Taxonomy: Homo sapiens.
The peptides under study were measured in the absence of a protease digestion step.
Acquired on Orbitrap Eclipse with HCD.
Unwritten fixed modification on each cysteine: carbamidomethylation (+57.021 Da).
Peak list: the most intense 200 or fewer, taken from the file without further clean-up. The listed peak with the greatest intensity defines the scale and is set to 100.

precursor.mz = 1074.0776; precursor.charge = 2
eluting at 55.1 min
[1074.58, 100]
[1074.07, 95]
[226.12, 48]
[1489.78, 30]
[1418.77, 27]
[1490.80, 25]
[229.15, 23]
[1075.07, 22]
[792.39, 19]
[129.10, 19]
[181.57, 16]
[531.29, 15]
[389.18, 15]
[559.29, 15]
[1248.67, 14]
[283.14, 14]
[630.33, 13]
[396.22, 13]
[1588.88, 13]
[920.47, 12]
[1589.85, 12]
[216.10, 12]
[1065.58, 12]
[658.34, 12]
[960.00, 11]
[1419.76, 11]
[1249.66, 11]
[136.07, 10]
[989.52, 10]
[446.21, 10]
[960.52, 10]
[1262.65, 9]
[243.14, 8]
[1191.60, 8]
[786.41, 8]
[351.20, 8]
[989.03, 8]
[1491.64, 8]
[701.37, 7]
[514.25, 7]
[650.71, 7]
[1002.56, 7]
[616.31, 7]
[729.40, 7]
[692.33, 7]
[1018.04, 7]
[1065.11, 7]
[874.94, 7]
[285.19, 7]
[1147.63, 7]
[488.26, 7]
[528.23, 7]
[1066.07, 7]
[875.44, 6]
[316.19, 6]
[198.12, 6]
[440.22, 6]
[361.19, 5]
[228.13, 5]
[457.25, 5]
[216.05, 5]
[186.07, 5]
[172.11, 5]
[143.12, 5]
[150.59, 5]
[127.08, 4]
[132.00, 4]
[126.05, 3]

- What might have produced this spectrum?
  LGPQYVAGITNLKKCSTSPL
How sure: 99%
Other contenders: none in contention

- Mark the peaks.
  229.15 [y2], 316.19 [y3], 792.39 [y7], 920.47 [y8], 1147.63 [y10], 1248.67 [y11], 1418.77 [y13], 1489.78 [y14], 1588.88 [y15], 989.03 [y18++], 396.22 [b4], 559.29 [b5], 729.40 [b7], 786.41 [b8], 960.00 [b18++], 616.31 [y11-NH3++], 701.37 [y13-NH3++], 143.12 [a2], 531.29 [a5], 1065.58 [p-NH3++], 198.12 [int(PQ-CO)], 216.10 [int(TN)], 226.12 [int(PQ)], 228.13 [int(NL)], 283.14 [int(GPQ)], 446.21 [int(GPQY)], 136.07 [Imm-Y], 989.52 [y18++ isotope], 1490.80 [y14 isotope]